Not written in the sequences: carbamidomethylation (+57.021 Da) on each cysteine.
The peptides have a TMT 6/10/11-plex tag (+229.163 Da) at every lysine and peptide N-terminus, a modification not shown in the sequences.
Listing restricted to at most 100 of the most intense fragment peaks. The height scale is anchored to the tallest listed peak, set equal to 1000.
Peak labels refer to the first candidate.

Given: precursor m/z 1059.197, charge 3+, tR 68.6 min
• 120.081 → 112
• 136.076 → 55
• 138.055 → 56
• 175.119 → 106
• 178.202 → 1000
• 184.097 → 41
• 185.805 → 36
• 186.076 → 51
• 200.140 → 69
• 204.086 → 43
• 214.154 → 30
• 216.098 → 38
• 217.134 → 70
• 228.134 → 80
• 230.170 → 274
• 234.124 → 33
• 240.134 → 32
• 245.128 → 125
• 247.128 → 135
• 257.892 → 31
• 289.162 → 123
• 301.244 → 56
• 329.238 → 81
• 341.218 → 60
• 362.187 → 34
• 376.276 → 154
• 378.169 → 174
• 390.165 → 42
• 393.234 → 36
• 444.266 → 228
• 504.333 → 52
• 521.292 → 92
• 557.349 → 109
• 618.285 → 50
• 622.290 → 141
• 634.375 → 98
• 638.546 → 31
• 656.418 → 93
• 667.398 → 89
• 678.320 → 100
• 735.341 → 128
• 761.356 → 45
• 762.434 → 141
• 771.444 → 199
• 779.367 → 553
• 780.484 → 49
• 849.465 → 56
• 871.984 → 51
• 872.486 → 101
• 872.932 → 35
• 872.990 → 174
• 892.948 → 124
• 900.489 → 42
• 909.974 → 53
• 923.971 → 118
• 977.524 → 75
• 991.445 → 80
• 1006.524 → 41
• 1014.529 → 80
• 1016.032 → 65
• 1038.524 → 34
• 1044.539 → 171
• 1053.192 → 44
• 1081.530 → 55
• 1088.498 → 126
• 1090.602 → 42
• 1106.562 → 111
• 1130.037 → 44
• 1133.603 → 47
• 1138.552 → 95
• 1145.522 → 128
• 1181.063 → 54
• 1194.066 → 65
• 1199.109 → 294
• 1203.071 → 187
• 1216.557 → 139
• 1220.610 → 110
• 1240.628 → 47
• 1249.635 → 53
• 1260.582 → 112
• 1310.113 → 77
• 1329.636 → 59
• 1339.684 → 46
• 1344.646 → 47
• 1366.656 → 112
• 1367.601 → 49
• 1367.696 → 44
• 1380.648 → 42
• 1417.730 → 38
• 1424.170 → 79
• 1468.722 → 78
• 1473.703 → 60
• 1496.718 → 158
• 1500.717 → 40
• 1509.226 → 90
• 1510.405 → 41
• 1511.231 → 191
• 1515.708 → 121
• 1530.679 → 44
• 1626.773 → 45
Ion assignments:
120.081 → immonium F
136.076 → immonium Y
175.119 → y1
230.170 → intact tag
289.162 → y3
301.244 → a1
329.238 → b1
390.165 → PYE internal
444.266 → b2
557.349 → b3
656.418 → b4
678.320 → y6
761.356 → y7-H2O
771.444 → b5
779.367 → y7
872.486 → a6
892.948 → y17++
900.489 → b6
923.971 → b14++
991.445 → y9
1014.529 → b7
1016.032 → b16++
1044.539 → b17++
1053.192 → prec-H2O+++
1081.530 → y20++
1088.498 → y10
1130.037 → y21-NH3++
1138.552 → y21++
1145.522 → y11
1194.066 → y22-H2O++
1199.109 → b20++
1203.071 → y22++
1216.557 → y12
1240.628 → b21-H2O++
1249.635 → b21++
1260.582 → y23++
1310.113 → y24++
1329.636 → y13
1366.656 → y25++
1424.170 → y26++
1515.708 → y15
ID: VDLVDENFTELRGEIAGPPDTPYEGGR 99%
Chemical formula: C136[13C]4H216N35[15N]O48
Cleavages seen: 18 of 26
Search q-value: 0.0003
Neutral mass: 3174.569 Da
Order taken from the database: F8-E10, L11-R12, G13-E14, P19-D20, P22-E24

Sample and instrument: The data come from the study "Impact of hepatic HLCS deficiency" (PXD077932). Species: Mus musculus. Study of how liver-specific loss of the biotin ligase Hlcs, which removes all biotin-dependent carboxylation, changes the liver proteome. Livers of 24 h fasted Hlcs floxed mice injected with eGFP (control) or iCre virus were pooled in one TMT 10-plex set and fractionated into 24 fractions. Experimental condition: run type: fraction series; material: liver; genotype: Hlcs floxed; time: 24 h fasted; tmt mix: eGFP-injected control and iCre-injected Hlcs liver knockout; fraction: 17. The protease used was trypsin. The fragmentation method was HCD, and the measurements were made on Orbitrap Fusion Lumos.